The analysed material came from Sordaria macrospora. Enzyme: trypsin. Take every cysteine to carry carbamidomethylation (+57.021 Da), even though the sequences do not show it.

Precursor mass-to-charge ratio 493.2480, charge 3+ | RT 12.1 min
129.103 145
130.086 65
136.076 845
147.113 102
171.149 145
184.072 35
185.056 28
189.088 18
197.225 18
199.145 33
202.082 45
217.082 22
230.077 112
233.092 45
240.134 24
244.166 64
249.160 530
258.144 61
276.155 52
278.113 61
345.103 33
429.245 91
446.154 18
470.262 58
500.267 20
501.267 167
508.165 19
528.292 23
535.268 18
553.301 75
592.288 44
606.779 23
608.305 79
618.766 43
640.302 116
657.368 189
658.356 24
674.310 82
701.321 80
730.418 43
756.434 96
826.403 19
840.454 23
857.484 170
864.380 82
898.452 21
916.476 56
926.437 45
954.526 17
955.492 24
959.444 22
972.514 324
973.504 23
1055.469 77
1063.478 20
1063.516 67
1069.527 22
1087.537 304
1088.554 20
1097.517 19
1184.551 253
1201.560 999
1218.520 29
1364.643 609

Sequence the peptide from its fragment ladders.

Taking the precursor at m/z 493.2480 with its charge of 3+, we get a neutral mass of 1476.722 Da.

Reading from the C-terminal end, the y series starts at water plus a proton (19.018):
y1 147.113: +128.095 = K
y2 276.155: +129.042 = E
y4 501.267: +225.112 = a gap consistent with P + Q
y5 657.368: +156.101 = R
y6 756.434: +99.066 = V
y7 857.484: +101.050 = T
y8 972.514: +115.030 = D
y9 1087.537: +115.023 = D
y11 1364.643: +277.106 = a gap consistent with N + Y
Step from the final y ion to the whole peptide (MH+): 113.09 = L/I

Sequence with mass gaps: L{277.106}DDTVR{225.112}EK. I and L are not distinguished.

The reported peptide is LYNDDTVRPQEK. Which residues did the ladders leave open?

Gap 277.106 -> YN (277.106)
Gap 225.112 -> PQ (225.111)
Whole peptide: calculated 1476.721 Da, measured 1476.722.

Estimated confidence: 0.99
Marked peaks:
129.103: y1-H2O
130.086: y1-NH3
136.076: imm(Y)
147.113: y1
189.088: internal-DT-CO
202.082: internal-ND-CO
217.082: internal-DT
230.077: internal-ND
249.160: a2
258.144: y2-H2O
276.155: y2
278.113: internal-YN
345.103: internal-NDD
429.245: y7^2
446.154: internal-NDDT
501.267: y4
508.165: internal-YNDD
535.268: y9-H2O^2
592.288: y10-H2O^2
657.368: y5
674.310: y11-NH3^2
756.434: y6
840.454: y7-NH3
857.484: y7
955.492: y8-NH3
972.514: y8
1069.527: y9-H2O
1087.537: y9
1364.643: y11